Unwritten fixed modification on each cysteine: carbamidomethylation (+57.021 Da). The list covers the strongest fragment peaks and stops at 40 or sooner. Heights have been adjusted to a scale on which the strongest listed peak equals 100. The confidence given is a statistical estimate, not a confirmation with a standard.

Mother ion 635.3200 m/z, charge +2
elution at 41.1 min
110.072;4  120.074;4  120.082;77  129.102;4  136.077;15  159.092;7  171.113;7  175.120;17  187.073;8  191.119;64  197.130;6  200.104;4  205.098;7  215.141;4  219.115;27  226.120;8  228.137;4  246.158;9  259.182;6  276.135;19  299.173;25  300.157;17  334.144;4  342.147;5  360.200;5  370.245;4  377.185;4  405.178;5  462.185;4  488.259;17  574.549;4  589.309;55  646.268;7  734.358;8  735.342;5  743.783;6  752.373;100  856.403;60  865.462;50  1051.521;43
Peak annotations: y(1) +R (175.12); y(2) +A (246.16); y(3) +N (360.20); y(4) +Q (488.26); y(5) +T (589.31); y(6) +Y (752.37); y(7) +L (865.46); y(9) +GE (1051.52); b(2) +AF (219.12); b(3) +G (276.14); b(4) +E (405.18); y(6)-H2O (734.36); y(6)-NH3 (735.34); a(2) (191.12); a(4) (377.19); GE internal (187.07); FG internal (205.10); GEL internal (300.16); FGE internal (334.14); imm F (120.08); imm Y (136.08)
Call: AFGELYTQNAR (0.99)
Calculated mass: 1268.6149 Da
Explained intensity: 76%
Bonds covered: 9 of 10
Source protein: Glypican-1 (GPC1, P35052)
Residues: 129-139
Taxon: Homo sapiens
Neutral mass: 1268.625 Da

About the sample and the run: The sample was prepared from Homo sapiens. The data were collected using HCD fragmentation.